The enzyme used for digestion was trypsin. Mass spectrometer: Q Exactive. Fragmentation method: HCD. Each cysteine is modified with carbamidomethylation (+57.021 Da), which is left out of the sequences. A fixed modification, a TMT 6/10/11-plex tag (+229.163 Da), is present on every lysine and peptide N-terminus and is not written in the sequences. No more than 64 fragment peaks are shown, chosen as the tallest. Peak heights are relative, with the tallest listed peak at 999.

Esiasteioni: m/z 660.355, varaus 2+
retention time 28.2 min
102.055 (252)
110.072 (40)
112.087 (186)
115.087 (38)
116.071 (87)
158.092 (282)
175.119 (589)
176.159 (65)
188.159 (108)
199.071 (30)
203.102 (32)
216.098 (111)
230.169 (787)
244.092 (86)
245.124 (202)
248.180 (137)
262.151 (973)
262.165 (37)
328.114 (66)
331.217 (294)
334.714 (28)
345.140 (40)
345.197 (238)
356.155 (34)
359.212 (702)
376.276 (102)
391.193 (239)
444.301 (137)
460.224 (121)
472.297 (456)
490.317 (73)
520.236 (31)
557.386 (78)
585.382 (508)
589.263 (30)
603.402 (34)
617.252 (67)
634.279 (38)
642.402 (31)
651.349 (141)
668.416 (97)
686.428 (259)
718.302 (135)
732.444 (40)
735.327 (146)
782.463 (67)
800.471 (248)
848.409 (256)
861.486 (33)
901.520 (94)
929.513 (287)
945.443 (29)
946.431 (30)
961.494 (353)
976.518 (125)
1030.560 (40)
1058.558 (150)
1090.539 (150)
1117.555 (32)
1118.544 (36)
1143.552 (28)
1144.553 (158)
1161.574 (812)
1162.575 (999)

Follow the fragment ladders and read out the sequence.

The precursor is at m/z 660.355, its charge is 2+, and its neutral mass is 1318.695 Da.

The y ions, taken from the C-terminus, build up from water plus a proton (19.018):
y1 175.119: +156.101 = R
y2 262.151: +87.032 = S
y3 391.193: +129.042 = E
y4 520.236: +129.043 = E
y5 634.279: +114.043 = N
y6 735.327: +101.048 = T
y7 848.409: +113.082 = L/I
y8 961.494: +113.085 = L/I
Subtract the last y ion from the whole peptide (MH+): 358.21 = E with the terminal +229.16

b-ion ladder, read starting at the N-terminus, from a single proton (1.007):
b1 359.212: +358.205 = E with the terminal +229.16
b2 472.297: +113.085 = L/I
b3 585.382: +113.085 = L/I
b4 686.428: +101.046 = T
b5 800.471: +114.043 = N
b6 929.513: +129.042 = E
b7 1058.558: +129.045 = E
MH+ - H2O - last b ion: 243.13 = a gap, perhaps R + S

Peptide matched to the spectrum: EILTNEESR, computed mass 1318.693 Da. The masses do not tell L from I, so that choice is not read from the ladders.

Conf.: very strong
Annotation:
102.06	imm. E
112.09	imm. R-NH3
158.09	y_1-NH3
175.12	y_1
216.10	int. TN
230.17	cleaved tag
244.09	int. NE
245.12	y_2-NH3
262.15	y_2
331.22	a_1
345.14	int. TNE
359.21	b_1
391.19	y_3
444.30	a_2
472.30	b_2
520.24	y_4
557.39	a_3
585.38	b_3
617.25	y_5-NH3
634.28	y_5
651.35	p-H2O++
668.42	b_4-H2O
686.43	b_4
718.30	y_6-NH3
735.33	y_6
782.46	b_5-H2O
800.47	b_5
848.41	y_7
901.52	a_6
929.51	b_6
961.49	y_8
1030.56	a_7
1058.56	b_7